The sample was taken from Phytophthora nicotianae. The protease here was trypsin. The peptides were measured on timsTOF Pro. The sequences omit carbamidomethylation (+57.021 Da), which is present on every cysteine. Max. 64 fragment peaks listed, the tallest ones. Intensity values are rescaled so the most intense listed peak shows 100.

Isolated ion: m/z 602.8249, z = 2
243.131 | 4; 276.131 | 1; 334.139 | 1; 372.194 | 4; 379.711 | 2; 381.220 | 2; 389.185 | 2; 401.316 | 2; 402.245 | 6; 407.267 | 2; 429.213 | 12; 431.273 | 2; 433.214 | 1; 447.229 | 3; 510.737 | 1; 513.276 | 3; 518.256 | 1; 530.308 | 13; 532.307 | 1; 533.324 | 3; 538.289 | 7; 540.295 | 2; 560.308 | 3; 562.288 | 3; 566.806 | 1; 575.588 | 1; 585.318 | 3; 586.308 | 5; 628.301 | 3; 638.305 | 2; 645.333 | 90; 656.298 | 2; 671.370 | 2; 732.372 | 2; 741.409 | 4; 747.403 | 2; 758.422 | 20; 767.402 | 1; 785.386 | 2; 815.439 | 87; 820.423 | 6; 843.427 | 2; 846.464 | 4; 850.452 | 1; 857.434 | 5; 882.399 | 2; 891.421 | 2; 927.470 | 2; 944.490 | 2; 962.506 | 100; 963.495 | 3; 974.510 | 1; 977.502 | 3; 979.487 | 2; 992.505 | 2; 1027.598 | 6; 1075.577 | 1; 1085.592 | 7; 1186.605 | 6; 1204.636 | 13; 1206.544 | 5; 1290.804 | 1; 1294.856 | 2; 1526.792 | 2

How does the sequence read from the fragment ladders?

Precursor (2+) at m/z 602.8249: neutral mass 1203.635 Da.

y series, read from the C-terminus, starting from water plus a proton (19.018):
y ion 402.245: +383.227 = a gap, not read here
y ion 530.308: +128.063 = Q
y ion 645.333: +115.025 = D
y ion 758.422: +113.089 = L/I
y ion 815.439: +57.017 = G
y ion 962.506: +147.067 = F
y ion 1075.577: +113.071 = L/I
End of the y ladder to MH+: 129.07 = E

Here is the b series, read from the N-terminus and starting from a proton (1.007):
b2 243.131: +242.124 = a gap (could be E + L/I, or K + N, in either order)
b4 447.229: +204.098 = a gap (could be F + G, in either order)
b5 560.308: +113.079 = L/I

Putting the steps together: ELFGLDQ[383.227 Da]. This is not a full sequence. Read L as L or I.

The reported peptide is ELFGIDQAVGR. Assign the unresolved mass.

383.227: AVGR, 383.228 by calculation
Whole peptide: calculated 1203.625 Da, measured 1203.635.

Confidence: 99%
Peak annotations: 243.131 b(2); 372.194 b(3)-H2O; 379.711 y(7)++; 402.245 y(4); 429.213 b(4)-H2O; 447.229 b(4); 513.276 y(5)-NH3; 530.308 y(5); 538.289 y(10)++; 560.308 b(5); 628.301 y(6)-NH3; 645.333 y(6); 758.422 y(7); 785.386 b(7)-H2O; 815.439 y(8); 944.490 y(9)-H2O; 962.506 y(9); 1075.577 y(10); 1204.636 precursor